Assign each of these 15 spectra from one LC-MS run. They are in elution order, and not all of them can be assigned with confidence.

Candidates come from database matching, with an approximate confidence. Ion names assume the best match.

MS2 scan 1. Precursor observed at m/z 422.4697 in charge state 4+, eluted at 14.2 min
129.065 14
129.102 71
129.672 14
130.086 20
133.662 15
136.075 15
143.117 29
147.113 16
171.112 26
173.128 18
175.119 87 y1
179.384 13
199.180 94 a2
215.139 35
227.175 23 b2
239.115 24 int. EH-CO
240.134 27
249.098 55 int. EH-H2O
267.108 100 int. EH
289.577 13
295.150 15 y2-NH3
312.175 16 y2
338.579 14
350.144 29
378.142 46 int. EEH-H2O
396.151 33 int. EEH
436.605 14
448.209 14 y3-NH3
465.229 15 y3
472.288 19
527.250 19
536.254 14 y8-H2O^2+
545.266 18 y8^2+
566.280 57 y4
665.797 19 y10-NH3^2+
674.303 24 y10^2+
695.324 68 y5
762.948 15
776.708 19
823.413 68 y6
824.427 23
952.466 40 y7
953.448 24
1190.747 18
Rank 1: ILLEEHEKETH(+15.99)HR 0.75

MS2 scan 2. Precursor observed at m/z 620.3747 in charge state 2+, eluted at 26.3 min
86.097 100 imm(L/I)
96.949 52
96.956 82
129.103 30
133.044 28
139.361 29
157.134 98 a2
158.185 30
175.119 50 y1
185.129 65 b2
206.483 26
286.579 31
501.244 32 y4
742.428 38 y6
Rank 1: AILTVLKPNDR 0.80

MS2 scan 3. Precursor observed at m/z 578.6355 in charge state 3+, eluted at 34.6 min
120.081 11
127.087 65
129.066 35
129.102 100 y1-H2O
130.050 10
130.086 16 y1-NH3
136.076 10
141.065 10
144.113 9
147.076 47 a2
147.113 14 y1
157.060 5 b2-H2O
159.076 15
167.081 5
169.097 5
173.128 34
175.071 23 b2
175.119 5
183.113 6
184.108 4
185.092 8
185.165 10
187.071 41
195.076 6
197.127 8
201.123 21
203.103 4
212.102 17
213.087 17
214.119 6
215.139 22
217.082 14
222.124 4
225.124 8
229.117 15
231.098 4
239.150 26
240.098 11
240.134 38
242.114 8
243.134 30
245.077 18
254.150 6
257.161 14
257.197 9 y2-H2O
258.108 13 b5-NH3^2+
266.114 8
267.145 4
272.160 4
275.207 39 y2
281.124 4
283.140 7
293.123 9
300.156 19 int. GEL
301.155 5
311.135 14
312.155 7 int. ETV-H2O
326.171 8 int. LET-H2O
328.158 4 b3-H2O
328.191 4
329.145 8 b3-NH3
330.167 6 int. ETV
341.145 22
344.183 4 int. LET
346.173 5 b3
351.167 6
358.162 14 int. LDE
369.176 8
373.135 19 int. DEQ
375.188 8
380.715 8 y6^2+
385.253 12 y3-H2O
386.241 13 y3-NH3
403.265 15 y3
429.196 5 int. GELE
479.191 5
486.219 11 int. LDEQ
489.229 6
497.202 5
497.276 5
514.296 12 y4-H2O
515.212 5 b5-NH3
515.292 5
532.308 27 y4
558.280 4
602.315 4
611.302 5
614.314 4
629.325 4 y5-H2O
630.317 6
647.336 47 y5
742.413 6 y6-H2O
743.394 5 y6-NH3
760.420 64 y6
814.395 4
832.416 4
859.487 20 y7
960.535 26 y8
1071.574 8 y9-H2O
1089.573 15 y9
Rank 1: SSK(+43.01)GELETVLDEQKK 0.90
Chemical formula: C72H124N20O29

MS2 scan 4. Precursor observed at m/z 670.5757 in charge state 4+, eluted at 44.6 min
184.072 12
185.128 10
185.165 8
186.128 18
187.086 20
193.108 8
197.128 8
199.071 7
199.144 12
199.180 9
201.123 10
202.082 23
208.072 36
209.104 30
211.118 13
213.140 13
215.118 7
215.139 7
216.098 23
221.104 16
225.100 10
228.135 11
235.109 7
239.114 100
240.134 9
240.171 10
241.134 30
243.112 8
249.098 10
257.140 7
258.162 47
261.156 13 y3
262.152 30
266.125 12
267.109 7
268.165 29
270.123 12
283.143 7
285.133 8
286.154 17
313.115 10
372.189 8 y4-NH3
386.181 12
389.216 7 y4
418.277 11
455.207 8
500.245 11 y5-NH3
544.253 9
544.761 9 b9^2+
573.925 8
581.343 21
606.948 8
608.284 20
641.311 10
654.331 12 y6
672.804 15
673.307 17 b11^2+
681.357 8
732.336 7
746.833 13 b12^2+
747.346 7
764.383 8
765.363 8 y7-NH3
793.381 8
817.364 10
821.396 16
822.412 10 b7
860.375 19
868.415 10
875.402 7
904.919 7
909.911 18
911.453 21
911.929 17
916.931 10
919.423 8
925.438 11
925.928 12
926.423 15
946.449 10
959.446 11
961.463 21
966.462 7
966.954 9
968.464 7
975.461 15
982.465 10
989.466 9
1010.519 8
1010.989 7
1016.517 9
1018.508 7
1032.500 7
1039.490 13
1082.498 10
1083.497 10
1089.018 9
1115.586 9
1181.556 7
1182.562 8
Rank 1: RFYLAGNHEQEFLQYQHQQGGK at M+1 0.40

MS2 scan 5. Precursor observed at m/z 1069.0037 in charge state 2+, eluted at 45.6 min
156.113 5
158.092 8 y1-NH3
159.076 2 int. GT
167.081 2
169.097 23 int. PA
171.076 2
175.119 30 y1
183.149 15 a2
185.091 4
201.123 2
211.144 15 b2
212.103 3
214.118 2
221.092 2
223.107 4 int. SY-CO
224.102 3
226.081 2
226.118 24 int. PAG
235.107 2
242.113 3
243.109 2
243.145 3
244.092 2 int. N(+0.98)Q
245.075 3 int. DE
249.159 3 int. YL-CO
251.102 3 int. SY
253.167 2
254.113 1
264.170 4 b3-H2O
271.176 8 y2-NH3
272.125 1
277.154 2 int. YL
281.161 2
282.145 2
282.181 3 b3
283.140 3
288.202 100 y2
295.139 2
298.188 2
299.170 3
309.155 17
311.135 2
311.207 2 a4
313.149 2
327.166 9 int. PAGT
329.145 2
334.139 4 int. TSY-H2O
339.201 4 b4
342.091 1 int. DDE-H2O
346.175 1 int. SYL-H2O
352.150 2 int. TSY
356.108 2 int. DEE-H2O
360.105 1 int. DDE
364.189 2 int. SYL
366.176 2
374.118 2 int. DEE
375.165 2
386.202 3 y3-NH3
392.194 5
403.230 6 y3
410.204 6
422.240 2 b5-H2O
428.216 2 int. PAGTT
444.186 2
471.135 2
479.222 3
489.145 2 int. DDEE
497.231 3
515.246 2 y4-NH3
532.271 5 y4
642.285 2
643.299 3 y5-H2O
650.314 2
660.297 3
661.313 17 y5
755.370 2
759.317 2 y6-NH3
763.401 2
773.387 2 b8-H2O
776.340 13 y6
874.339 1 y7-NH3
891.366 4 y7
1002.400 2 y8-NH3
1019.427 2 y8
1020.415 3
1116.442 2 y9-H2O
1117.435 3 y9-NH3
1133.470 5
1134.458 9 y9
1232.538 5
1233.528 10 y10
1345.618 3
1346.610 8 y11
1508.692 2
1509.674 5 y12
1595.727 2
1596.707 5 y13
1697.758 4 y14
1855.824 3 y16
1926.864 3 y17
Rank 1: IPAGTTSYLVN(+0.98)QDDEEDLR 0.55 or IPAGTTSYLVNQ(+0.98)DDEEDLR 0.20 or LPAGTTSYLVNQ(+0.98)DDEEDLR 0.20

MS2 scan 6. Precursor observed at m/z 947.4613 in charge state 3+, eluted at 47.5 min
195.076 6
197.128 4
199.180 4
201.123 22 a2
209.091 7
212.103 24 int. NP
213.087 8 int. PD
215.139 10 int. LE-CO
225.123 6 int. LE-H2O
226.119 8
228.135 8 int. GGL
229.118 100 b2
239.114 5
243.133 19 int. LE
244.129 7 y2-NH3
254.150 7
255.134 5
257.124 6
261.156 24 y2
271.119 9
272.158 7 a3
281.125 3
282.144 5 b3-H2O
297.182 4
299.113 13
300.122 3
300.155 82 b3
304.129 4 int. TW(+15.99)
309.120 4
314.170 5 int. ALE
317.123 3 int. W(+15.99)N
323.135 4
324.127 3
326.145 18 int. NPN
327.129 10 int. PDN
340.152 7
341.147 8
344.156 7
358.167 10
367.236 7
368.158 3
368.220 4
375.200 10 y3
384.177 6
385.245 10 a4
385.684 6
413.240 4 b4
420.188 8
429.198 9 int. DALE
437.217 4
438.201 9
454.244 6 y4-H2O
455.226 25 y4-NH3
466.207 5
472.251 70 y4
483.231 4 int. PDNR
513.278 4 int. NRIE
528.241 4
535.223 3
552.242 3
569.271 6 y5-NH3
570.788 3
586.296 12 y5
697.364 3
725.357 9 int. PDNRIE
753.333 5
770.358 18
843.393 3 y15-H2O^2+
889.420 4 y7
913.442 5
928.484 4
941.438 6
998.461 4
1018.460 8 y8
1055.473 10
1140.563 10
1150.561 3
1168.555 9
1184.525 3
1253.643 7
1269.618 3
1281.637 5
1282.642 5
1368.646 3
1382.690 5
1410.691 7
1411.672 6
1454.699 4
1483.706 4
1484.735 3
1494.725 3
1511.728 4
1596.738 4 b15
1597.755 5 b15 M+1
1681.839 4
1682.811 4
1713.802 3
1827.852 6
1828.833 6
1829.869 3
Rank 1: LDALEPDNRIESEGGLIETW(+15.99)NPNNK 0.40

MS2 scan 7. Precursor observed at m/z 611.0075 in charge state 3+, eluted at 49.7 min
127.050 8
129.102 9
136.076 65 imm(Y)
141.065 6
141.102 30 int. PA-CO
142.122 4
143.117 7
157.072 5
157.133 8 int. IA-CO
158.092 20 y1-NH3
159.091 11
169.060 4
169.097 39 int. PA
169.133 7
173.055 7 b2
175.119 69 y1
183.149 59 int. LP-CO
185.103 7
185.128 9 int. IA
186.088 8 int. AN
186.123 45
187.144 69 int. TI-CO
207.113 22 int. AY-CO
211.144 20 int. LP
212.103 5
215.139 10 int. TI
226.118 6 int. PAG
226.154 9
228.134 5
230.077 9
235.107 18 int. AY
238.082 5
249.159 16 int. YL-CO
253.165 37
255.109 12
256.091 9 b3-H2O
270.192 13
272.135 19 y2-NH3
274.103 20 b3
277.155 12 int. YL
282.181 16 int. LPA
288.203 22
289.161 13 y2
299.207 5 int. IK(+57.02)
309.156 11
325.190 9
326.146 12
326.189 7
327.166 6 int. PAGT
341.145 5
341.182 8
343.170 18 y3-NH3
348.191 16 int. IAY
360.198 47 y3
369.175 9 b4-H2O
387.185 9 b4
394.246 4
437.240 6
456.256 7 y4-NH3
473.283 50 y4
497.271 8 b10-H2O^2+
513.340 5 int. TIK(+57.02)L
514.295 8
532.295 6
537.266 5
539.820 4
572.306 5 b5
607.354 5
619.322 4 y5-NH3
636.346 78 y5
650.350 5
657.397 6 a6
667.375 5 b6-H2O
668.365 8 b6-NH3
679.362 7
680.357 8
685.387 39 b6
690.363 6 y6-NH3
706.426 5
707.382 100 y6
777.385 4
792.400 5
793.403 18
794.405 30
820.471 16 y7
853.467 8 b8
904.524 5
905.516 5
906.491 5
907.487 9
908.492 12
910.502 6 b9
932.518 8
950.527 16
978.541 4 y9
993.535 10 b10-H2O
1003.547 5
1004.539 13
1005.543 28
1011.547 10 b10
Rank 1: GDTIK(+57.02)LPAGTIAYLANR 0.90
Chemical formula: C81H135N23O25

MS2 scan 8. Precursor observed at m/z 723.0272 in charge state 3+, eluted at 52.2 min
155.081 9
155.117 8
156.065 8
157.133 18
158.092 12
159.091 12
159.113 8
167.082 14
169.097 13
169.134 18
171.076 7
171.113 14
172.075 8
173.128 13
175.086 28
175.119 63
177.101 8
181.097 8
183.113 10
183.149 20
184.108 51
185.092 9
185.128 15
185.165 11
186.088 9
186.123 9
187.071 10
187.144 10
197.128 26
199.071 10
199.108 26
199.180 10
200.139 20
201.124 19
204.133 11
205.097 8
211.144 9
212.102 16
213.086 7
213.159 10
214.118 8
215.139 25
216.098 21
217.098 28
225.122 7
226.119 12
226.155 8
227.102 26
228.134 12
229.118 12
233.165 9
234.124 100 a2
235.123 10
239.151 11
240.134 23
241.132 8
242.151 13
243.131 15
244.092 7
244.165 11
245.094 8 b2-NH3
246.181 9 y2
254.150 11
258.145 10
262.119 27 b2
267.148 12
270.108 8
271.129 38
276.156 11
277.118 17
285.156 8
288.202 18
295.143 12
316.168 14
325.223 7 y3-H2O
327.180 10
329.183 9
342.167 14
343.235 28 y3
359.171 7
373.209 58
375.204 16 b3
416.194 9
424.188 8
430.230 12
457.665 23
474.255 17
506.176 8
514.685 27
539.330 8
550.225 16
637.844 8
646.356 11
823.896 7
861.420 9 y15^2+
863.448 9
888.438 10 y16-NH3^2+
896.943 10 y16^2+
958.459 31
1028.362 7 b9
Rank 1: NFLAGEEDNVISQIQKPVK with a calcium ion in place of two protons (+37.947 Da) (unlocalised) 0.40

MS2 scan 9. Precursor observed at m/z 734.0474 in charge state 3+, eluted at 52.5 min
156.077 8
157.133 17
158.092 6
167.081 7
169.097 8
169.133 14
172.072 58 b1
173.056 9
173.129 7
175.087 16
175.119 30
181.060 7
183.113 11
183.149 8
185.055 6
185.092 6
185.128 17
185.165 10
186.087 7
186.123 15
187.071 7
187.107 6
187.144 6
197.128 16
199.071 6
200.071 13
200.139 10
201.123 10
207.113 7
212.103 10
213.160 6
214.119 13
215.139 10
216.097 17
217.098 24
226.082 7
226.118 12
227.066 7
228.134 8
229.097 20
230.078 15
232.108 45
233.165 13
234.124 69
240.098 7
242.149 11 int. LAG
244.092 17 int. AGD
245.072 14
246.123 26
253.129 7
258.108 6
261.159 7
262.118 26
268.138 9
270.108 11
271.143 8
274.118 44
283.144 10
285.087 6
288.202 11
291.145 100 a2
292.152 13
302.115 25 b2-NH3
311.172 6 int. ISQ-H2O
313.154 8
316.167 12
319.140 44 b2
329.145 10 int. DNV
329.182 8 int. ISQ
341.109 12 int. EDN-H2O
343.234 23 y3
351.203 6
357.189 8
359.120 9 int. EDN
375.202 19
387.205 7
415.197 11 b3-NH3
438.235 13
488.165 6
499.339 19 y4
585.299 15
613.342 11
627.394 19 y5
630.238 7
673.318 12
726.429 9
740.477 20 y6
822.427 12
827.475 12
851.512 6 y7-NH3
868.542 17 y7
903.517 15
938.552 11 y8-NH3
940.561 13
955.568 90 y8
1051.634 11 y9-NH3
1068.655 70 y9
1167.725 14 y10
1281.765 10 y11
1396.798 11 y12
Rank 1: (+57.02)-NFLAGDEDNVISQIQRPVK 0.70

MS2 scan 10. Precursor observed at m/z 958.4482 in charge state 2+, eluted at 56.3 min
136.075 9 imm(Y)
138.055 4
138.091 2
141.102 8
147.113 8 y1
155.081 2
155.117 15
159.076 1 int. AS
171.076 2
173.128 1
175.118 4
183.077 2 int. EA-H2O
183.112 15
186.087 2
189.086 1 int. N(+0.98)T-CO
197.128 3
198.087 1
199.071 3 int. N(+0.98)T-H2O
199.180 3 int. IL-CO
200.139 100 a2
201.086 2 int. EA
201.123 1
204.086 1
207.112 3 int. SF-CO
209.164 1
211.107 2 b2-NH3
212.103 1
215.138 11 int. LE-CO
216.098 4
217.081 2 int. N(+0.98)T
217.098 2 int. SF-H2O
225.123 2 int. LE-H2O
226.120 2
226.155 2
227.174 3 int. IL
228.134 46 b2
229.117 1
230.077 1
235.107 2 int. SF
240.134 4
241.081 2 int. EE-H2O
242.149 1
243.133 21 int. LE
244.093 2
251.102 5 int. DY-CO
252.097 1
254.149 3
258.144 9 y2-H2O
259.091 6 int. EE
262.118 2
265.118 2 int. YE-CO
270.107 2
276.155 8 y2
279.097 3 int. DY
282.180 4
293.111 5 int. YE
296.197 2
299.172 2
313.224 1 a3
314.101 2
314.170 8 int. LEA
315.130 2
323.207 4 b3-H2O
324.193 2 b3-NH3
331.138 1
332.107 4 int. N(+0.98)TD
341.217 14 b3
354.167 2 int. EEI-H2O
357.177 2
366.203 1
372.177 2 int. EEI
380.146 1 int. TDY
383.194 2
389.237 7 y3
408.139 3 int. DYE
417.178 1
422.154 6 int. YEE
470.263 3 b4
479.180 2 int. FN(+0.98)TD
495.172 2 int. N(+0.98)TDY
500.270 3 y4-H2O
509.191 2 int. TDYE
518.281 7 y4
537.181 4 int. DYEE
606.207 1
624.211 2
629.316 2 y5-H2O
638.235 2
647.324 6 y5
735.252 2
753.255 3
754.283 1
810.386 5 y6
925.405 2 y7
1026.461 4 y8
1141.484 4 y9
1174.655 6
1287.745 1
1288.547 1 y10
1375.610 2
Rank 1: NILEASFN(+0.98)TDYEEIEK 0.98
Chemical formula: C84H126N18O33

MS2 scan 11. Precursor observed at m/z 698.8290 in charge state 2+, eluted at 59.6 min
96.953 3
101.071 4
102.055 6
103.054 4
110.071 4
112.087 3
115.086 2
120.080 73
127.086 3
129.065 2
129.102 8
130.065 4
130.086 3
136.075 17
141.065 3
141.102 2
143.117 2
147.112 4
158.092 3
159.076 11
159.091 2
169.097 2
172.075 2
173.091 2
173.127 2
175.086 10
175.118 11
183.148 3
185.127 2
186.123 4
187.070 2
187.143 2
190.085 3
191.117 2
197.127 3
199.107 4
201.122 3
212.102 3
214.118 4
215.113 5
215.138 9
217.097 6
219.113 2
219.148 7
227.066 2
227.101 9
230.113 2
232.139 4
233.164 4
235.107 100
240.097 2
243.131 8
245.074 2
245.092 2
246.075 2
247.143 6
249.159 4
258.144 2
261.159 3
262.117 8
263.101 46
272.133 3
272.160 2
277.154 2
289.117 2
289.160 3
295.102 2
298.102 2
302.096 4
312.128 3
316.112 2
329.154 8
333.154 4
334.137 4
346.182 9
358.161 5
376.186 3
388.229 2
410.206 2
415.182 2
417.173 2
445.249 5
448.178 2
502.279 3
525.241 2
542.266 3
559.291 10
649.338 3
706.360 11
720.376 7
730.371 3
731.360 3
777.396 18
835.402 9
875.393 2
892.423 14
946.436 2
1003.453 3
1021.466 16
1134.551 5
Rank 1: none found

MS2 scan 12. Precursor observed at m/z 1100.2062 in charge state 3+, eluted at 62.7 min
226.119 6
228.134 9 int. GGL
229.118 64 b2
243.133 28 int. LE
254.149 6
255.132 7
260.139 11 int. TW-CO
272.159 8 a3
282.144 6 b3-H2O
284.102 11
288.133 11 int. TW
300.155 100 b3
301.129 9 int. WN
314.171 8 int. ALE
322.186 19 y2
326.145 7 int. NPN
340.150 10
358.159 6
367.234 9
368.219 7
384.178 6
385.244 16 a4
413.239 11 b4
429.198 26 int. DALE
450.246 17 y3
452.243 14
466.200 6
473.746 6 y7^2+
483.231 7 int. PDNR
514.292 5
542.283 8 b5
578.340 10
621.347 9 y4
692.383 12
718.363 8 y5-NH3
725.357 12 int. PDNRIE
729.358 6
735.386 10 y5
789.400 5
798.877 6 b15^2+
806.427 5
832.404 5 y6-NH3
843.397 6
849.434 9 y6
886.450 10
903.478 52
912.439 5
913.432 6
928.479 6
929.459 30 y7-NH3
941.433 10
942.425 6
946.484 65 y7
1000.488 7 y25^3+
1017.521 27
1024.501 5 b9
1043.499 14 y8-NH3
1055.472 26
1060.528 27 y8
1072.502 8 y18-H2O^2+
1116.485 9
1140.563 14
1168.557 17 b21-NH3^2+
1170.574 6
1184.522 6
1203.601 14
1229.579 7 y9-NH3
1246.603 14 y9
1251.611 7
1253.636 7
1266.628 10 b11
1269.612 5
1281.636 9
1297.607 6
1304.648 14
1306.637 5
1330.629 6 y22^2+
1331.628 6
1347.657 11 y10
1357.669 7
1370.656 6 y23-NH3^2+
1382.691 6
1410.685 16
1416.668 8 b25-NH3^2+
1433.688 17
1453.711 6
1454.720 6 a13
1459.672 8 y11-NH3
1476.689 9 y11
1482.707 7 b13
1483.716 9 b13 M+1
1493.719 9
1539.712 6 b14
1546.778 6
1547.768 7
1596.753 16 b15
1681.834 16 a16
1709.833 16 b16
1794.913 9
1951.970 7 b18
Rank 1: LDALEPDNRIESEGGLIETWNPNNK(+43.01)QFR 0.90
Chemical formula: C142H220N42O49

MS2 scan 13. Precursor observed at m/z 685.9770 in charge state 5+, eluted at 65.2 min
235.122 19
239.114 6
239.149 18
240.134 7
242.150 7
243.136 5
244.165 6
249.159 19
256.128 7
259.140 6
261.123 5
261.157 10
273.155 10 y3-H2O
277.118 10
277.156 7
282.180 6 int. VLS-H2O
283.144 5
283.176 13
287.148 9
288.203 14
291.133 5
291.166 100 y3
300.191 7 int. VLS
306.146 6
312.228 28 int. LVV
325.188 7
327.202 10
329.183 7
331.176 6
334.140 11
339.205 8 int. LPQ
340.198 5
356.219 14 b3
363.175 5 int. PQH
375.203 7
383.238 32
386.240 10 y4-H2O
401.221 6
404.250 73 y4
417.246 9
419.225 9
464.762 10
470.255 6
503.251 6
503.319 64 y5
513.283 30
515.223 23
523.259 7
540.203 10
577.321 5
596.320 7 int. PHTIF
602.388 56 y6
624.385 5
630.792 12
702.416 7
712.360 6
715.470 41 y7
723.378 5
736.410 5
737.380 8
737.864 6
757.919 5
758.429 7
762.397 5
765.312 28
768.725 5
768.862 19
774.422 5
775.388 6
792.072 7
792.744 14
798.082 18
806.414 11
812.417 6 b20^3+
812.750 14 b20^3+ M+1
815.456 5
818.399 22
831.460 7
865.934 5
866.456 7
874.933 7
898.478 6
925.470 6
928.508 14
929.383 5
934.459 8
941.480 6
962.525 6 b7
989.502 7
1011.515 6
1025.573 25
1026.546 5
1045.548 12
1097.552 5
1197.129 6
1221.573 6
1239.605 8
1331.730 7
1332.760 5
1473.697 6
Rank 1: LLEYKSK(+100.02)PHTIFLPQHTDADYILVVLSGK 0.20 or LLEYK(+100.02)SKPHTIFLPQHTDADYILVVLSGK 0.15
These differ only in where the modification sits.

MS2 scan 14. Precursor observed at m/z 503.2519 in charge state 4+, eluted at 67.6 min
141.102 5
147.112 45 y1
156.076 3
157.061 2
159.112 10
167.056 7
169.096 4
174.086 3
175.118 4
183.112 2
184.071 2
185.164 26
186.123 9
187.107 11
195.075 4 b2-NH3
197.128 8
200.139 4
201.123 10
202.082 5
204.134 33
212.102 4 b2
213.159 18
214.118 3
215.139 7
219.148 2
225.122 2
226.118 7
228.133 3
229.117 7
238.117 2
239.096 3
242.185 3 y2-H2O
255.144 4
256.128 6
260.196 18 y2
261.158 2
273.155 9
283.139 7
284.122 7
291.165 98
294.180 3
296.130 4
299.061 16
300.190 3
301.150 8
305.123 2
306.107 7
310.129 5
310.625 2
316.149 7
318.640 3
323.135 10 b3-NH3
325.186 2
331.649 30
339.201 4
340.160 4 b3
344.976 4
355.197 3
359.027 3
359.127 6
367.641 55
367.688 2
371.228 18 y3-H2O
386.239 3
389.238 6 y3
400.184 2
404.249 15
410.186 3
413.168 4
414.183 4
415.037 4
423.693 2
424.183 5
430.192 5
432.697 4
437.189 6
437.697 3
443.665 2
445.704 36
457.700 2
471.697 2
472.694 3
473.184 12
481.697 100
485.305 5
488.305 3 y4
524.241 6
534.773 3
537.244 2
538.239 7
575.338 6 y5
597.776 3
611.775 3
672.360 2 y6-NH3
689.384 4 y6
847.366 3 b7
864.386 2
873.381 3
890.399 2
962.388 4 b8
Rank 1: NPQLQDLDIFVNSVEIK + a calcium ion in place of two protons (+37.947 Da) (site open) 0.40

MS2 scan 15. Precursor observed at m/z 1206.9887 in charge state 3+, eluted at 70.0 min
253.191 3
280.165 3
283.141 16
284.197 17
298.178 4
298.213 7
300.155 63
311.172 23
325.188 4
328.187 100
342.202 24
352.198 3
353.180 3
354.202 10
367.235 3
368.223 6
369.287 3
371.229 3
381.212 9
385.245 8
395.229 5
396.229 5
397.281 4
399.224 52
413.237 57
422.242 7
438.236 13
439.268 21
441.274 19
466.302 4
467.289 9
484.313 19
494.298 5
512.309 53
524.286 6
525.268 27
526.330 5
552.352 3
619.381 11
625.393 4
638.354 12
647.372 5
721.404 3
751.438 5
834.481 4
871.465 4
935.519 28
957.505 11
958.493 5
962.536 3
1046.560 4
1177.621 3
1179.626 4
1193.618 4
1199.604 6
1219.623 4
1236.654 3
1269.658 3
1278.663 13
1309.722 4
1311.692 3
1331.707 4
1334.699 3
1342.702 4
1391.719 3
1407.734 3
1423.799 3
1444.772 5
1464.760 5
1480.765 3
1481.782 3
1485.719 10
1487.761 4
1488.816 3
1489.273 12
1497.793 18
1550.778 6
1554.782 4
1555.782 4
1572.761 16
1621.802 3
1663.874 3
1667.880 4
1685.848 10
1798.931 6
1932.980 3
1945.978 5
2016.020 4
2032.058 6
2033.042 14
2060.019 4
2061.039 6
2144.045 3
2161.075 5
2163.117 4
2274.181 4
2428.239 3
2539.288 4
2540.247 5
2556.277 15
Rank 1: no peptide assigned

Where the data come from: Digestion was done with trypsin. Dissociation method: HCD.